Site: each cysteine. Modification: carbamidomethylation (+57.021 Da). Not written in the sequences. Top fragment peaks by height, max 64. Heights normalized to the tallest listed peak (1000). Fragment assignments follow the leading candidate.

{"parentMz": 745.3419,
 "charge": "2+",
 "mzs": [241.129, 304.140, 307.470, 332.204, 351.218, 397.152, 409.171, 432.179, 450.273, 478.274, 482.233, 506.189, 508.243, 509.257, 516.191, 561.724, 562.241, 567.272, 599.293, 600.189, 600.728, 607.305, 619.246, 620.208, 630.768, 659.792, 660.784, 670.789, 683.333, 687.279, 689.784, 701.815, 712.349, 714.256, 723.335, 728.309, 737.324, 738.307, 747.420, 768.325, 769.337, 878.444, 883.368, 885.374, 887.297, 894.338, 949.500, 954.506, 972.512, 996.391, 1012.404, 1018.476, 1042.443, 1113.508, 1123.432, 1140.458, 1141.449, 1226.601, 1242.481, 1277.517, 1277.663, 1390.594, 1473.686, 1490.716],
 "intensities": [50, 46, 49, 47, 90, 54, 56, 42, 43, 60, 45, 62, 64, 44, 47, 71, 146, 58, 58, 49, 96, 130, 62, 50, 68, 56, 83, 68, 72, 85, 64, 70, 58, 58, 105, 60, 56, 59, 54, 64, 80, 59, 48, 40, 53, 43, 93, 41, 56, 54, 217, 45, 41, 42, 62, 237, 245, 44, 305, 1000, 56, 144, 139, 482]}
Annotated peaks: [(508.24, "y(4)"), (768.33, "y(6) +ME"), (883.37, "y(7) +D"), (1012.40, "y(8) +E"), (1140.46, "y(9) +Q"), (1277.52, "y(10) +H"), (1390.59, "y(11) +L"), (478.27, "b(4)"), (607.31, "b(5) +E"), (1123.43, "y(9)-17"), (561.72, "y(9)-18(2+)"), (687.28, "y(11)-17(2+)"), (332.20, "b(3)-18")]
Assignment: VLHQEDMEDFAR, confident, 99%
Modified residues: none; Molecular formula: C63H96N18O22S; Matched intensity: 36%; From protein: Cilia- and flagella-associated protein 53 (Cfap53, Q9D439); Location: 428-439

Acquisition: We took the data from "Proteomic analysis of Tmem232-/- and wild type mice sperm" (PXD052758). Biological source: Mus musculus. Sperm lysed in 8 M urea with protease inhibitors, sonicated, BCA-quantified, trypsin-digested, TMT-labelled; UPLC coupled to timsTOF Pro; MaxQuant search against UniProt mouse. Experimental condition: material: sperm from caudal epididymis; time: 8 weeks old; multiplexed genotypes: Tmem232 knockout and wild type. Digestion enzyme: trypsin. The data come from timsTOF Pro. Fragment m/z values are singly charged equivalents where a charge could be assigned, and as recorded otherwise.